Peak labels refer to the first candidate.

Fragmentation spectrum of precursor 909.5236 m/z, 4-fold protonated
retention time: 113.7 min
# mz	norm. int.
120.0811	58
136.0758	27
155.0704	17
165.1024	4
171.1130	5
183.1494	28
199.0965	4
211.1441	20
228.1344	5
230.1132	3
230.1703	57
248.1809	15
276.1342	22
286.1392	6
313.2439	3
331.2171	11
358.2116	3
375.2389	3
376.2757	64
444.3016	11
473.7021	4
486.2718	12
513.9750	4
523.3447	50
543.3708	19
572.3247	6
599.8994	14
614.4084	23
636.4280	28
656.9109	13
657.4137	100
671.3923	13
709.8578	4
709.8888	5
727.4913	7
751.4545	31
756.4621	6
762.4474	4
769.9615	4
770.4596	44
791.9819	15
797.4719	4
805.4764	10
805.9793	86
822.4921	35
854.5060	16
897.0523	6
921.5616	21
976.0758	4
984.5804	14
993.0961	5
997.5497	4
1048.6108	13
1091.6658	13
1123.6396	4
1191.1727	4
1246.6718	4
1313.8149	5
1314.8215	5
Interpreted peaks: [(376.2757, "y1"), (523.3447, "y2"), (636.4280, "y3"), (751.4545, "y4"), (822.4921, "y5"), (921.5616, "y6"), (1091.6658, "y8"), (331.2171, "b1"), (444.3016, "b2"), (543.3708, "b3"), (614.4084, "b4"), (727.4913, "b5"), (599.8994, "b7(2+)"), (1313.8149, "b8"), (657.4137, "b8(2+)"), (770.4596, "b10(2+)"), (805.9793, "b11(2+)"), (854.5060, "b12(2+)"), (984.5804, "b14(2+)"), (1048.6108, "b15(2+)"), (1191.1727, "b18(2+)"), (797.4719, "b11-NH3(2+)"), (976.0758, "b14-NH3(2+)"), (171.1130, "int. VA"), (183.1494, "int. PI-CO"), (211.1441, "int. PI"), (228.1344, "int. IN"), (276.1342, "int. FQ"), (286.1392, "int. VAD"), (358.2116, "int. PIF"), (486.2718, "int. PIFQ"), (120.0811, "imm(F)"), (136.0758, "imm(Y)"), (230.1703, "cleaved tag"), (1314.8215, "b8 13C")]
What it could be:
  (+229.16)-TIVAINK(+229.16)DPEAPIFQVADYGIVADLFK(+229.16): very strong
Modifications: a TMT 6/10/11-plex tag on the N-terminus, a TMT 6/10/11-plex tag on K7 and a TMT 6/10/11-plex tag on K27
Molecular formula: C162[13C]12H275N34[15N]3O46
Calculated monoisotopic mass: 3634.0631 Da
Matched intensity: 84%
Backbone bonds with an ion: 20 of 26
Source protein: Electron transfer flavoprotein subunit alpha, mitochondrial (Etfa, Q99LC5)
Taxon: Mus musculus
Precursor neutral mass: 3634.065 Da
Residues the ladder does not order: N6-K7, P9-E10, I13-F14, V16-D18, G20-I21

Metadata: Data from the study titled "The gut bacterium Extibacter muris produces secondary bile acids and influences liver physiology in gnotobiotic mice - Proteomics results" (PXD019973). The sample was obtained from Mus musculus. The sample: material: liver. The protease here was trypsin. MS instrument: Q Exactive HF.